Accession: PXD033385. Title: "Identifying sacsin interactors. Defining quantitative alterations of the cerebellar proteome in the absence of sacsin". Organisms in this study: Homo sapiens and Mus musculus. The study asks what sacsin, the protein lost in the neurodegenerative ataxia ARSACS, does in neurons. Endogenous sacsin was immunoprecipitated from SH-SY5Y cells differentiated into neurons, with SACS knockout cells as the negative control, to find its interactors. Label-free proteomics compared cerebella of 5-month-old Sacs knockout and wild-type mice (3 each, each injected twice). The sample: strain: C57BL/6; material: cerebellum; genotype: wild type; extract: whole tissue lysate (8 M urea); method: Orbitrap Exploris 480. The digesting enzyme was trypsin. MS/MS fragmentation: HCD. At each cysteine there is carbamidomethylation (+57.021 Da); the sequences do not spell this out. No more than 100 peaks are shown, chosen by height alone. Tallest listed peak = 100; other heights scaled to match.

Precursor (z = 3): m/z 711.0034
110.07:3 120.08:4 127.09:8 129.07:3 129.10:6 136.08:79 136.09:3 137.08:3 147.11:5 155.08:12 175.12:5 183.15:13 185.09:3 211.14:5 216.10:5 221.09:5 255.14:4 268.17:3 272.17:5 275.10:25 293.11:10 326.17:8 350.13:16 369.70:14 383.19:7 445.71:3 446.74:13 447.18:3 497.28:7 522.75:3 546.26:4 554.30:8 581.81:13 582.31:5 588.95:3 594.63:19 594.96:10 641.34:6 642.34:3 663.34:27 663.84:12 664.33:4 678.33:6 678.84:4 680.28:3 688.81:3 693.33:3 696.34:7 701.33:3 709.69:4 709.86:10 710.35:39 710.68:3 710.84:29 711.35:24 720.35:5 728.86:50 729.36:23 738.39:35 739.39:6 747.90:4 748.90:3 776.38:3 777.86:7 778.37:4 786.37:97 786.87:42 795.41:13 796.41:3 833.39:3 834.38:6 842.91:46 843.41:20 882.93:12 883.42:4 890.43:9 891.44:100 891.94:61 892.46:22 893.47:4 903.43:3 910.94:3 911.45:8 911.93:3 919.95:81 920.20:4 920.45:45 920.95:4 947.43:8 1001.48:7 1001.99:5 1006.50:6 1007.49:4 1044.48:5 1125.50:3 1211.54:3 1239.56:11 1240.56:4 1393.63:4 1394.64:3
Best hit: [+42.0106]-SYGPLDMYRNPGPSGPQPR
ID confidence: 0.99
Modifications: acetylation on the N-terminus; Elemental formula: C93H139N27O29S; Monoisotopic mass: 2129.9953 Da; Intensity explained: 80%; Bond coverage: 17 of 18; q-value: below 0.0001; Source protein: Syntaxin-12 (Stx12, Q9ER00); Position in protein: 2-20; Organism: Mus musculus; Stretches of unproven order: P16-Q17
Peak annotations: [(127.09, "int(GP-28)"), (136.08, "imm Y"), (137.08, "imm Y iso1"), (155.08, "int(GP)"), (175.12, "y1"), (183.15, "int(PL-28)"), (185.09, "int(PS)"), (211.14, "int(PL)"), (221.09, "int(YG)"), (255.14, "y2-17"), (268.17, "int(GPL)"), (272.17, "y2"), (275.10, "b2-18"), (293.11, "b2"), (326.17, "int(PLD)"), (350.13, "b3"), (369.70, "y7^2"), (383.19, "int(GPLD)"), (446.74, "y9^2"), (447.18, "b4"), (497.28, "y4"), (554.30, "y5"), (581.81, "y11^2"), (582.31, "y11^2 iso1"), (594.63, "y16^3"), (594.96, "y16^3 iso1"), (641.34, "y6"), (642.34, "y6 iso1"), (663.34, "y12^2"), (663.84, "y12^2 iso1"), (720.35, "y13-17^2"), (728.86, "y13^2"), (729.36, "y13^2 iso1"), (738.39, "y7"), (739.39, "y7 iso1"), (776.38, "int(PLDMYR)"), (777.86, "y14-17^2"), (786.37, "y14^2"), (786.87, "y14^2 iso1"), (795.41, "y8"), (842.91, "y15^2"), (843.41, "y15^2 iso1"), (882.93, "y16-17^2"), (891.44, "y16^2"), (891.94, "y16^2 iso1"), (892.46, "y9"), (893.47, "y9 iso1"), (910.94, "y17-18^2"), (919.95, "y17^2"), (920.45, "y17^2 iso1"), (920.95, "y17^2 iso2"), (1001.48, "y18^2"), (1001.99, "y18^2 iso1"), (1006.50, "y10"), (1125.50, "b9"), (1393.63, "b12"), (1394.64, "b12 iso1")]